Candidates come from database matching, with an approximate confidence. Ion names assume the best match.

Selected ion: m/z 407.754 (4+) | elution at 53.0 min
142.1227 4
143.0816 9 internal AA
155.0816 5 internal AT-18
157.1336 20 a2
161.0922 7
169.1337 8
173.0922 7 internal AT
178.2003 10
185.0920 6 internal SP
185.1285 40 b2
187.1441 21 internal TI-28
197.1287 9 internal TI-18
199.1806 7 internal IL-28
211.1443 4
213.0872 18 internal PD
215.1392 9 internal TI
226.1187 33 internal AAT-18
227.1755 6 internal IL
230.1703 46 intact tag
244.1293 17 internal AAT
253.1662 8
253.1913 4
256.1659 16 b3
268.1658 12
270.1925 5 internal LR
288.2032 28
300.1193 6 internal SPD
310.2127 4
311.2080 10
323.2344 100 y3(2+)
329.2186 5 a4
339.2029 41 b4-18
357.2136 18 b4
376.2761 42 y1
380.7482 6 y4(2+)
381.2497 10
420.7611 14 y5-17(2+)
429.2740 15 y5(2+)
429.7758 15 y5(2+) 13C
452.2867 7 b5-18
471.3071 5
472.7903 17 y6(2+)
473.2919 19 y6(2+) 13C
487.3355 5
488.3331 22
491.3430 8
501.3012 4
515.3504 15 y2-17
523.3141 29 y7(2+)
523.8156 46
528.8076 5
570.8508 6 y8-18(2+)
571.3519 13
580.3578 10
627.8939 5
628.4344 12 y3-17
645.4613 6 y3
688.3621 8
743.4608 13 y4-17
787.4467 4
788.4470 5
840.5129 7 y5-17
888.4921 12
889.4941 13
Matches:
1. IAATILTSPDLRK(tmt) - 0.99
Elemental formula: C70[13C]4H131N18[15N]O21 | Calculated mass: 1626.9871 Da | Cleavages seen: 9 of 12 | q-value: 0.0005 | Protein's organism: Mus musculus

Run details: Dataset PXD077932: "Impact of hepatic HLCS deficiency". The sample originates from Mus musculus. Peptides were produced with trypsin as the protease. Measured on Orbitrap Fusion Lumos (HCD).